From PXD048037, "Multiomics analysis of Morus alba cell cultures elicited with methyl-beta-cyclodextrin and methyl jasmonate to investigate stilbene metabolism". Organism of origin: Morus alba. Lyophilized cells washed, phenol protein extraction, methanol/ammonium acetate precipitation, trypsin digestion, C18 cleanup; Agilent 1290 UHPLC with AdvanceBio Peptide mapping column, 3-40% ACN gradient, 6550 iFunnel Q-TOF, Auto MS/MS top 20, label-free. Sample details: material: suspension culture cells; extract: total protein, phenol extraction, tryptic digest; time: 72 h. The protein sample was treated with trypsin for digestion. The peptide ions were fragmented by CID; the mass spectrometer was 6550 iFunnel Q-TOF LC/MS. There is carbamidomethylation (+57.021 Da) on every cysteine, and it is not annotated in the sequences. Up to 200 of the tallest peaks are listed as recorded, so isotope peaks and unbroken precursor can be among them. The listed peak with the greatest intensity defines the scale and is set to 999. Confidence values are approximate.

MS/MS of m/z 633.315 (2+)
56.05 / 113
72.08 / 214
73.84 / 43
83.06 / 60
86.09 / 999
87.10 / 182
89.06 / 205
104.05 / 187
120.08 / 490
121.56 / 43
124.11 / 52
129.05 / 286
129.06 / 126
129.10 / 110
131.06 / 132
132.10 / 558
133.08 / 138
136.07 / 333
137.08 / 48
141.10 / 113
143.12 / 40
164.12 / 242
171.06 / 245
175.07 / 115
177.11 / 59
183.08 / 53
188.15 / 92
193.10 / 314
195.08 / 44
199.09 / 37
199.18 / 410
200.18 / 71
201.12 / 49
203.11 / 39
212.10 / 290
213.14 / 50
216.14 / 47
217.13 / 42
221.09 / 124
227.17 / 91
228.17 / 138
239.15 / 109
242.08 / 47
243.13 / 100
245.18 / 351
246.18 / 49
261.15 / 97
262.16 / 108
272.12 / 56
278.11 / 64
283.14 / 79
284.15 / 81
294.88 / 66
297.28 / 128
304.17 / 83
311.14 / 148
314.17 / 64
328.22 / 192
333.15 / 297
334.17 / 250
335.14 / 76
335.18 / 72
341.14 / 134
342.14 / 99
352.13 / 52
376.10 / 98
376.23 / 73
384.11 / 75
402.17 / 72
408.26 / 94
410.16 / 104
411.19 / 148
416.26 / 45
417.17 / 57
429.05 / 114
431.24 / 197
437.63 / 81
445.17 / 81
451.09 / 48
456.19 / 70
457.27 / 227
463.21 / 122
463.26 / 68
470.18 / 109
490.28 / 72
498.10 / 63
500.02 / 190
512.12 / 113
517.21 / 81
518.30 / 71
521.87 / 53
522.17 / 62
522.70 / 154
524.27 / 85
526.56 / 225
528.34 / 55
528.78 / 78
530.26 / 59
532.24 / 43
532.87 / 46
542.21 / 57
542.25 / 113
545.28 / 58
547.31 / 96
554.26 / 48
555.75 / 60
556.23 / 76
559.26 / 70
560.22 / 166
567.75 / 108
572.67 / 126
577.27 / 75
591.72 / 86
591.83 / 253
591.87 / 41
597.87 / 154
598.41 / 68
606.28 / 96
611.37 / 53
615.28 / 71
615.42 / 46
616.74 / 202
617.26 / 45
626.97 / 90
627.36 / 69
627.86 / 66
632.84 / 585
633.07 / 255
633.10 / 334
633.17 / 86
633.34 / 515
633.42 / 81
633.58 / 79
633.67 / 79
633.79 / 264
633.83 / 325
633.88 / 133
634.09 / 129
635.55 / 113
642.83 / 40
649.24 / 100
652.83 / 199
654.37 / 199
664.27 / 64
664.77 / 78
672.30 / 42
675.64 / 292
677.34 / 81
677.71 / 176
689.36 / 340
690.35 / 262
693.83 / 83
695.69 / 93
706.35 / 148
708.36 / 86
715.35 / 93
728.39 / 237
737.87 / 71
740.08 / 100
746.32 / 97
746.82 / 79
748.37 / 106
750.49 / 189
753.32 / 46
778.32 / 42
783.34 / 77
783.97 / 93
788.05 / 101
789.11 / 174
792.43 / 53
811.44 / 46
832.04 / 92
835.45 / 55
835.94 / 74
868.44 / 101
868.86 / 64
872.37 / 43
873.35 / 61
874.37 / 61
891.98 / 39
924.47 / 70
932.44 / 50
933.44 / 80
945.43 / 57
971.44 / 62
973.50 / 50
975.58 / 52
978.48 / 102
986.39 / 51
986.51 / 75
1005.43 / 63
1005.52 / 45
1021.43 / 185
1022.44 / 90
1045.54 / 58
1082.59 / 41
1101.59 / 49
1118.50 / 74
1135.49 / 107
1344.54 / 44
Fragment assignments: y2 +LL (245.18), y3 +M (376.23), y4 +S (463.26), y6 +PE (689.36), y8 +EN (932.44), y9 +I (1045.54), b2 +GY (221.09), b4 +IE (463.21), b5 +N (577.27), b9 (1021.43), y2-H2O (227.17), b5-H2O (559.26), b8-H2O (872.37), b8-NH3 (873.35), a2 (193.10), Imm-L/I (86.09), Imm-M (104.05), Imm-Y (136.07), Imm-L/I isotope (87.10), Imm-Y isotope (137.08), b9 isotope (1022.44)
Peptide matches:
* GYIENPESMLL, probability 90%
PTMs: none
Elemental formula: C56H88N12O19S
Theoretical neutral mass: 1264.6009 Da
Intensity explained: 16%
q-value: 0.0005
Protein: Acetyltransferase component of pyruvate dehydrogenase complex (L484_003223, W9QG40)